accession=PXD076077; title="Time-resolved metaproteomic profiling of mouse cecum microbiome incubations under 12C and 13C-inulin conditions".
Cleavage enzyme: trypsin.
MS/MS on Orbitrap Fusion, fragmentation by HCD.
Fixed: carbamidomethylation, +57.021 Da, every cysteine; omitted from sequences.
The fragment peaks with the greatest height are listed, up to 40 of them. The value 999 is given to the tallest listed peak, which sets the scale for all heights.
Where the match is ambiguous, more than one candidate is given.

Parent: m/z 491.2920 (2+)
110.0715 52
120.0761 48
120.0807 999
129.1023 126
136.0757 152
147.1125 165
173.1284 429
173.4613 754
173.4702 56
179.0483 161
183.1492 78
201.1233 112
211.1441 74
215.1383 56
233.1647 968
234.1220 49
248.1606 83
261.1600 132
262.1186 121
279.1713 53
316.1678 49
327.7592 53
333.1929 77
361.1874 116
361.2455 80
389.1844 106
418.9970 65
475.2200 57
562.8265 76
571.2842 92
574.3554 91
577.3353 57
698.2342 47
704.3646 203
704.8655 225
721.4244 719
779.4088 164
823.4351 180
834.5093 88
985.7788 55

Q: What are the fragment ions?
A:
- 120.0807: immonium F
- 233.1647: a2
- 721.4244: y6
- 147.1125: y1
- 261.1600: b2
- 129.1023: y1-H2O
- 262.1186: int. FN
- 361.1874: int. FNV
- 574.3554: y5
- 834.5093: y7
- 248.1606: y2
- 361.2455: y3
- 215.1383: int. LT
- 279.1713: y5-NH3++
- 234.1220: int. FN-CO

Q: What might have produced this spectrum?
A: FIFNVLTK
P(correct): 99%

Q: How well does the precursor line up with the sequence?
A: Against the calculated m/z of 491.2920, the error is -0.1 ppm.

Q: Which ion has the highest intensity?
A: At m/z 120.0807 the ion is immonium F, which denotes the immonium ion of phenylalanine.